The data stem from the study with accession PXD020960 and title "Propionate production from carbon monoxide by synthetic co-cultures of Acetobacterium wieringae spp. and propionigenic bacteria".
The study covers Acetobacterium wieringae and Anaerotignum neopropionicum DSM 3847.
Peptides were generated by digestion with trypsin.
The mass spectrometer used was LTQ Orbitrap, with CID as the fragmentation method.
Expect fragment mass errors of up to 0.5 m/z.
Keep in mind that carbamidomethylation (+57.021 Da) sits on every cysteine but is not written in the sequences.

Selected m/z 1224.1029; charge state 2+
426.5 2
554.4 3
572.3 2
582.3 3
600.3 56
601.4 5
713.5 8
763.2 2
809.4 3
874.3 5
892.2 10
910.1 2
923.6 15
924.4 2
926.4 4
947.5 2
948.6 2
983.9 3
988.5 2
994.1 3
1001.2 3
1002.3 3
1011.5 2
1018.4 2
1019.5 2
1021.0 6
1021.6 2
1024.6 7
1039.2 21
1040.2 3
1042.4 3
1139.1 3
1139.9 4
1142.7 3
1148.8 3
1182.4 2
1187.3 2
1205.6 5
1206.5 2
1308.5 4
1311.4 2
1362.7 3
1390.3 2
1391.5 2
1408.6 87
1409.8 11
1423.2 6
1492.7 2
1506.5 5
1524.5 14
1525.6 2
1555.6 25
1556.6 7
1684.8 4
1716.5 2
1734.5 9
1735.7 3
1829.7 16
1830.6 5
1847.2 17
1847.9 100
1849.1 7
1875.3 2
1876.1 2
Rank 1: ELLDEYEFPGDDTPIIPGSALR
Reliability: confident
Error: +0.4 ppm; Share of listed intensity explained: 75%; Bonds covered: 8 of 21; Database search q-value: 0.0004; Observed mass: 2446.191 Da; Residues whose order the peaks leave open: E1-E5, P9-D11, P14-I15, I16-R22
What each peak is: 600.3 (y6 or b5), 713.5 (y7), 809.4 (y8-NH3), 874.3 (b7-H2O), 892.2 (b7), 923.6 (y9), 1024.6 (y10), 1039.2 (b8), 1040.2 (b8 iso1), 1308.5 (b11), 1408.6 (y14), 1506.5 (b13-H2O), 1524.5 (b13), 1525.6 (b13 iso1), 1555.6 (y15), 1556.6 (y15 iso1), 1684.8 (y16), 1734.5 (b15), 1735.7 (b15 iso1), 1829.7 (b16-H2O), 1830.6 (b16-H2O iso1), 1847.9 (y17)